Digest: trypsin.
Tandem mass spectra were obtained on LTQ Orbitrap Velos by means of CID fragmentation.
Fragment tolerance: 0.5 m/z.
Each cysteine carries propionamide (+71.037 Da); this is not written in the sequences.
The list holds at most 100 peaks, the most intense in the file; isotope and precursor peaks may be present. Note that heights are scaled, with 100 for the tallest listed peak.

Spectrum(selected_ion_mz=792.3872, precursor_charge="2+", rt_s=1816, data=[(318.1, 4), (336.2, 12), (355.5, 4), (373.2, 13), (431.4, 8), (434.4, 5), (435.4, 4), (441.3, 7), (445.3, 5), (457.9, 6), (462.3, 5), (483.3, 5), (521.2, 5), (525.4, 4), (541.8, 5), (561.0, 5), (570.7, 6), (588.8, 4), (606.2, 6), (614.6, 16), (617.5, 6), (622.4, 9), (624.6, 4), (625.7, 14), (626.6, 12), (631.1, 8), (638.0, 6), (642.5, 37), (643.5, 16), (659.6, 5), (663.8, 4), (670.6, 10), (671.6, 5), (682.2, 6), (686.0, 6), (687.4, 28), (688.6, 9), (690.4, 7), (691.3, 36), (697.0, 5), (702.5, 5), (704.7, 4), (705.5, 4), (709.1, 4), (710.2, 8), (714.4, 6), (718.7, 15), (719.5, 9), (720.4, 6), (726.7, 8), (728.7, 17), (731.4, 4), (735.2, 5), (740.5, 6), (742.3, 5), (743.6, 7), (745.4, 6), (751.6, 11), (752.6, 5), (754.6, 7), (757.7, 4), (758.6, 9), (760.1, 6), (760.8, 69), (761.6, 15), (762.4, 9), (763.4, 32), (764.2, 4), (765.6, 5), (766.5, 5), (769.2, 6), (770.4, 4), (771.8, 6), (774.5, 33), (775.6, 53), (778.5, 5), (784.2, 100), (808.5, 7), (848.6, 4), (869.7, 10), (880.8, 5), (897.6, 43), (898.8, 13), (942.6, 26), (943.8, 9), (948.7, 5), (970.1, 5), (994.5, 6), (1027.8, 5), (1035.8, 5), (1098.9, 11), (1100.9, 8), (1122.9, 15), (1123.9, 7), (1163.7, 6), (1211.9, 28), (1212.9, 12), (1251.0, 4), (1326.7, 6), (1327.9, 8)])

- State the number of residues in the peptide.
  It has 14 residues.

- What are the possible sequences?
  KEDLRPSAPQQEGE
Reliability: 0.99

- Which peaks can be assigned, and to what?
  373.2: b3, 445.3: y4-NH3, 462.3: y4, 614.6: a5, 624.6: b5-H2O, 642.5: b5, 643.5: b5 iso1, 687.4: y6, 688.6: y6 iso1, 728.7: y13++, 740.5: y7-H2O, 758.6: y7, 808.5: b7-H2O, 897.6: b8, 942.6: y9, 943.8: y9 iso1, 1098.9: y10, 1122.9: b10, 1123.9: b10 iso1, 1211.9: y11, 1212.9: y11 iso1, 1326.7: y12

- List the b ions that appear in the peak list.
  b3, b5, b8 and b10.

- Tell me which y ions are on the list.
  y4, y6, y7, y9, y10, y11, y12 and y13.

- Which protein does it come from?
  Gamma-synuclein (SNCG, O76070), residues 97 to 110.